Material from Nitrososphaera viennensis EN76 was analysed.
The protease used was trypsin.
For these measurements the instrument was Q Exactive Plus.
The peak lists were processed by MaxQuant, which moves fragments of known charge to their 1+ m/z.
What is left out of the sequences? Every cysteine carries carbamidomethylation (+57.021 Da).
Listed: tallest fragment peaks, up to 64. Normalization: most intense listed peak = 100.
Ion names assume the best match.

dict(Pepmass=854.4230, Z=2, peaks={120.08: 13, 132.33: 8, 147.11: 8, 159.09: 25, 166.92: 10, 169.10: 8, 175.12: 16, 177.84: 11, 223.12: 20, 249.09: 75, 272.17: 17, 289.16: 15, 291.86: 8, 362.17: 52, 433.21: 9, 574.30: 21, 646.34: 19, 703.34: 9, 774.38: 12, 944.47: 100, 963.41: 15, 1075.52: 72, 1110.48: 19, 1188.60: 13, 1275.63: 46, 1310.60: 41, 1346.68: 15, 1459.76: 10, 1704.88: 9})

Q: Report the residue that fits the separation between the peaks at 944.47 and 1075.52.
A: Gap: 131.05 | Match: methionine (M) | Residue mass: 131.04

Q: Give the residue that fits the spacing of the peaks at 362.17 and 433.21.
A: The residue mass of alanine (A) is 71.04, which matches the gap of 71.04.

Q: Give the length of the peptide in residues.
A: The peptide is 16 residues long.

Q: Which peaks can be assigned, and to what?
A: y1 at 175.12, b2 at 249.09, y2 at 289.16, b3 at 362.17, b4 at 433.21, y5 at 574.30, y6 at 703.34, y7 at 774.38, y9 at 944.47, y10 at 1075.52, y11 at 1188.60, y12 at 1275.63, y13 at 1346.68, y14 at 1459.76

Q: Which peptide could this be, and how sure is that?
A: TM(+15.99)LASLMGLAEGVENR
Confidence: 99%

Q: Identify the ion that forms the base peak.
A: The identity of the m/z 944.47 peak is y9: the last 9 residues (GLAEGVENR), charge 1+.

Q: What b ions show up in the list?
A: b2, b3 and b4.